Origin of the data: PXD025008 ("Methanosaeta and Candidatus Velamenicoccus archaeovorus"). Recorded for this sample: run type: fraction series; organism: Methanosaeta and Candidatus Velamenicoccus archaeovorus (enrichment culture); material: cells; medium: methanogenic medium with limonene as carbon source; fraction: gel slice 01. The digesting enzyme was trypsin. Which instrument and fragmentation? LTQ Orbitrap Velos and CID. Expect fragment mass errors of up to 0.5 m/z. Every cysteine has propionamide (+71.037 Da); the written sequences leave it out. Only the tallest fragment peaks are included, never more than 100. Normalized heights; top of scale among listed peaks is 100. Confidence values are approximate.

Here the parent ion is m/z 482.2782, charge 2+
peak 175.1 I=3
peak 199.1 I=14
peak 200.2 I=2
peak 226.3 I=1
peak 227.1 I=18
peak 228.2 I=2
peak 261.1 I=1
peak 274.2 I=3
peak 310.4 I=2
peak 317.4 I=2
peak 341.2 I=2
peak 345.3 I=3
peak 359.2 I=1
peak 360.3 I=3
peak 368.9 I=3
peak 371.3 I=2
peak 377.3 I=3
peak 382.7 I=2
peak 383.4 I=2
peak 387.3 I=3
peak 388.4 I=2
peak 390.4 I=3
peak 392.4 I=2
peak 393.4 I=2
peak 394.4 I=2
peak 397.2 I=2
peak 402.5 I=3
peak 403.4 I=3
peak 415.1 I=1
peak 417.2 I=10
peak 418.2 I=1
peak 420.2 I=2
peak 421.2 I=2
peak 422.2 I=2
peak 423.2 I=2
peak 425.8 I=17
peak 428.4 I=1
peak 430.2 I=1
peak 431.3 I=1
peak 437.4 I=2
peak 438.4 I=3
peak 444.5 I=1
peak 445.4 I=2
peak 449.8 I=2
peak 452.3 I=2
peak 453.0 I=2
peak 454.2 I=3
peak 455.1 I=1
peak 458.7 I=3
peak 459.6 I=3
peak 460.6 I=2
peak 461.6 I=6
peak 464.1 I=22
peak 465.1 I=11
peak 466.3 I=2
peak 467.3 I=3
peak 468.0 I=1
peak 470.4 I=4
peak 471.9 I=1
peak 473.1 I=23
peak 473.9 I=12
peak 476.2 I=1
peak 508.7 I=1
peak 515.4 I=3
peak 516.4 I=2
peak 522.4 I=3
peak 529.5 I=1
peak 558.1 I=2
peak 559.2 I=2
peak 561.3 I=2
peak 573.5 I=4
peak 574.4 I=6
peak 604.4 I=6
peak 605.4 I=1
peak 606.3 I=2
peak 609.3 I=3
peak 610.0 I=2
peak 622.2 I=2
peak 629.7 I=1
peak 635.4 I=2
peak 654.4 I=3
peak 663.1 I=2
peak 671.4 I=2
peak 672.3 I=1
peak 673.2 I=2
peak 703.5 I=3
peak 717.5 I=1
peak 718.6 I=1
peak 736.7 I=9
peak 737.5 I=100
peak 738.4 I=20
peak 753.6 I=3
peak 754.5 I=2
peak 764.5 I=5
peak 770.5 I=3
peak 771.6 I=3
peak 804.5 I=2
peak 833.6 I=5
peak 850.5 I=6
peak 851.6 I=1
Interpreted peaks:
  360.3 y3 +VNK
  574.4 y5 +DV
  737.5 y6 +Y
  850.5 y7 +L
  425.8 y7++
  227.1 b2 +IL
  390.4 b3 +Y
  604.4 b5 +DV
  703.5 b6 +V
  833.6 y7-NH3
  199.1 a2
  473.1 precursor-H2O++
  605.4 b5 13C
  738.4 y6 13C
  851.6 y7 13C
Proposed peptide: ILYDVVNK
Assignment confidence: very high
Alternatives: -
Monoisotopic mass: 962.5437 Da | Mass error: -1.9 ppm | Intensity explained: 49% | Cleavages seen: 5 of 7 | Residues whose order the peaks leave open: D4-V5, N7-K8